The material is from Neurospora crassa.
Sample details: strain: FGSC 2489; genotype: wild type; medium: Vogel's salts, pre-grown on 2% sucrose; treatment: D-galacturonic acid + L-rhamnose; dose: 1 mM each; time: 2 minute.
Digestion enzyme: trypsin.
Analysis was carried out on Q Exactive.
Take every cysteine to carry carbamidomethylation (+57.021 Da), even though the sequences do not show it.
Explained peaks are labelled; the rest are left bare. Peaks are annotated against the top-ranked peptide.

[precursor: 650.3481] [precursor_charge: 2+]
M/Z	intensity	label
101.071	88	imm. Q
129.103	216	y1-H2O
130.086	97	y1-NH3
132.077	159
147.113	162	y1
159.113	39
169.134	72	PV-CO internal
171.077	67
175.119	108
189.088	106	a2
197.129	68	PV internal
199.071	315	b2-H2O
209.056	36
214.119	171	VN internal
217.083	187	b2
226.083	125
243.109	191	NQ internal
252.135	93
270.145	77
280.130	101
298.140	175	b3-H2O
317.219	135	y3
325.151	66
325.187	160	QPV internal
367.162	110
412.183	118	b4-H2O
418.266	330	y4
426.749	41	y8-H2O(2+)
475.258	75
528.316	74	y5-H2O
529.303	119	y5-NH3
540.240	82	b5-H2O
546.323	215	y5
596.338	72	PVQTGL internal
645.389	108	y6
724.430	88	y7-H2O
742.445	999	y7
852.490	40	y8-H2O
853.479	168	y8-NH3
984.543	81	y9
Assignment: Q[+0.9840]SVNQPVQTGLK [firm, 99%]
Molecular formula: C55H94N16O20
Theoretical neutral mass: 1298.6830 Da
Explained intensity: 82%
Bonds covered: 8 of 11
Protein match: ATP synthase subunit alpha, mitochondrial (atp-1, P37211)
Residues: 181-192
Taxon: Neurospora crassa